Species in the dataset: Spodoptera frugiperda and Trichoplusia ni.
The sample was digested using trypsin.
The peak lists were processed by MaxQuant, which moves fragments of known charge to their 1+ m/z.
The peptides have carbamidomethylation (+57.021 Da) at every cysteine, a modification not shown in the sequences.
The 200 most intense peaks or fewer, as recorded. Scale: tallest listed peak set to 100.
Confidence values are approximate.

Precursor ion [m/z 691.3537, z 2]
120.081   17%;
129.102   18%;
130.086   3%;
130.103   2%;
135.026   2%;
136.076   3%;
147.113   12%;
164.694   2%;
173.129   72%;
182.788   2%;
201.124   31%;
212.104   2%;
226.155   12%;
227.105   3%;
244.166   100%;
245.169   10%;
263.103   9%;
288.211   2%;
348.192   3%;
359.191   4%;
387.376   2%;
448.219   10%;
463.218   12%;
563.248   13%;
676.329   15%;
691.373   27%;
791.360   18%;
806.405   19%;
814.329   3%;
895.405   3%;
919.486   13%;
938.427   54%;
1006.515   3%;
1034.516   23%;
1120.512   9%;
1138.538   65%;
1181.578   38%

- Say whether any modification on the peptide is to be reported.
  No, none.

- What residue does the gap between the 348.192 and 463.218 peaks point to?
  The gap equals 115.026 and corresponds to aspartate (D), which has a residue mass of 115.027.

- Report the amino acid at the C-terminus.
  Lysine (K).

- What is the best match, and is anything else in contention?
  SIFDIDGFKDPK (0.99)

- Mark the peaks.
  147.113: y1
244.166: y2
359.191: y3
806.405: y7
919.486: y8
1034.516: y9
1181.578: y10
201.124: b2
348.192: b3
463.218: b4
1138.538: b10
129.102: y1-H2O
130.086: y1-NH3
226.155: y2-H2O
173.129: a2
263.103: int. FD
448.219: int. DGFK
120.081: immonium F
245.169: y2 M+1